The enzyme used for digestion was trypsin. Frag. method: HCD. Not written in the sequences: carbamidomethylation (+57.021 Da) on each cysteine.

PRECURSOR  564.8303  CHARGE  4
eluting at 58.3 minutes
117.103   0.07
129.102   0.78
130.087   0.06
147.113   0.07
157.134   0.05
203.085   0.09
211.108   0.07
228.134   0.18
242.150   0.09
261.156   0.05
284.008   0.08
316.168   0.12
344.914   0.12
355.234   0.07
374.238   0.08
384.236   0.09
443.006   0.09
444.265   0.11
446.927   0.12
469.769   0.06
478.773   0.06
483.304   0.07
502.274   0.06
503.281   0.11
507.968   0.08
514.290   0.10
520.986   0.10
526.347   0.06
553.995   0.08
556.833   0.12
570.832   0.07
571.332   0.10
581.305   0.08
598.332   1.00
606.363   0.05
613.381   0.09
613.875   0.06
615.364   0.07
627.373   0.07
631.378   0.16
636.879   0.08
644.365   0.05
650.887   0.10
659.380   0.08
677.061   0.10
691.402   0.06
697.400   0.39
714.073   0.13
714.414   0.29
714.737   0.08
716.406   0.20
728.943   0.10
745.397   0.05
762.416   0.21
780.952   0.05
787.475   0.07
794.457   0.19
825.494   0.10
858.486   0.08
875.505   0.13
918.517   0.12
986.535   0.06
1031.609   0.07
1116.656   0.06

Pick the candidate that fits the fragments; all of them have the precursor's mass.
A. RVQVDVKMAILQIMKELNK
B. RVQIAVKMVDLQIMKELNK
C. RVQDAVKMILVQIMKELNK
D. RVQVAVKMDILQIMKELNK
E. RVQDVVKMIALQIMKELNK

A fits best.

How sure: high, 99%
Assigned peaks:
598.332  b5
129.102  y1-H2O
697.400  b6
762.416  y6
716.406  y12++
228.134  int. VQ
631.378  y5
875.505  y7
316.168  int. MAI
444.265  int. KMAI
503.281  y4
514.290  b9++
825.494  b7
571.332  b10++ iso1
650.887  y11++
203.085  int. MA
384.236  b3
242.150  int. LQ
581.305  b5-NH3
374.238  y3
570.832  b10++
355.234  int. ILQ
615.364  y10++
147.113  y1
483.304  b4
627.373  b11++
691.402  b12++
469.769  b8-H2O++
130.087  y1-NH3
986.535  y8-NH3
478.773  b8++
261.156  y2
606.363  y10-H2O++
745.397  y6-NH3